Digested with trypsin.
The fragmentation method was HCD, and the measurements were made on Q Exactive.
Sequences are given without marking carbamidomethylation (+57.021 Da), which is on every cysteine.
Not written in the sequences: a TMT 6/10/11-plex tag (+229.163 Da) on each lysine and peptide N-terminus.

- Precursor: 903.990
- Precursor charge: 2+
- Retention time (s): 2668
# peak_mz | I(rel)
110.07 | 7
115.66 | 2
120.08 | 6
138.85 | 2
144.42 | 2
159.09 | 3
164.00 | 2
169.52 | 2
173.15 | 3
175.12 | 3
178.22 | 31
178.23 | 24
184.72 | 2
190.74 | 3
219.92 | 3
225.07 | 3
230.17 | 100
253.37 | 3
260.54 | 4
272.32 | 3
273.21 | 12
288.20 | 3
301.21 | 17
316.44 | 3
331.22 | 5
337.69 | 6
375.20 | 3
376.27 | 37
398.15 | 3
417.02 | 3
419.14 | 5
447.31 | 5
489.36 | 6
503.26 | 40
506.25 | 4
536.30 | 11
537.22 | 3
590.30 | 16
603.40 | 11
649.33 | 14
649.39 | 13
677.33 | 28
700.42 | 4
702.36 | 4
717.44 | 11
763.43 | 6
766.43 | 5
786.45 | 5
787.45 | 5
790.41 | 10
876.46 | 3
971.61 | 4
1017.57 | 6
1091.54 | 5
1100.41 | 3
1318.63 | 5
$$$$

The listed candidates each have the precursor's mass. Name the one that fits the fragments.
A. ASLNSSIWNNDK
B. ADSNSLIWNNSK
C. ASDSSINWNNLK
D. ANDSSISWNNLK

Choice C, ASDSSINWNNLK.

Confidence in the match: 99%
Annotated peaks:
376.27 → y1+
489.36 → y2+
603.40 → y3+
717.44 → y4+
1017.57 → y6+
301.21 → b1+
503.26 → b3+
590.30 → b4+
677.33 → b5+
790.41 → b6+
1318.63 → b10+
700.42 → y4-NH3+
273.21 → a1+
649.33 → a5+
159.09 → imm. W
230.17 → whole tag